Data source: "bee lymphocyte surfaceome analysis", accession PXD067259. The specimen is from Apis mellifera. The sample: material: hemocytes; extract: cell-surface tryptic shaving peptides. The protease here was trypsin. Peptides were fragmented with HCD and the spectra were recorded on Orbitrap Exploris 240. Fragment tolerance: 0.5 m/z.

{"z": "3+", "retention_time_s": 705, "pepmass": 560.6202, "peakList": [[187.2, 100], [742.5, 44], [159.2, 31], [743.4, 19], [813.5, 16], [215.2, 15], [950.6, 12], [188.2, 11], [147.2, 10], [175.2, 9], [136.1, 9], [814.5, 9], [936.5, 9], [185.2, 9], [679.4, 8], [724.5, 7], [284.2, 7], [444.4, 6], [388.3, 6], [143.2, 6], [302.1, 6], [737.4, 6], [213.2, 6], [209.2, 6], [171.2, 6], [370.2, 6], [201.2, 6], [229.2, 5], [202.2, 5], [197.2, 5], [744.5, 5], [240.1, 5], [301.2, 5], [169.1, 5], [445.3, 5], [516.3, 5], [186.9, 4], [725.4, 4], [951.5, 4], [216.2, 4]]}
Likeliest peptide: TLSVNSQHAPSNPTAR - fairly high, 90%
Mods: none | Calculated mass: 1678.8387 Da | Precursor error: +0.0 ppm | Intensity explained: 56% | Bond coverage: 6 of 15 | Neutral mass: 1678.839 Da
What each peak is: 175.2: y1, 187.2: a2, 197.2: b2-H2O, 215.2: b2, 229.2: y2-NH3, 284.2: b3-H2O, 444.4: y4, 742.5: y7, 743.4: y7 isotope, 813.5: y8, 814.5: y8 isotope, 950.6: y9, 951.5: y9 isotope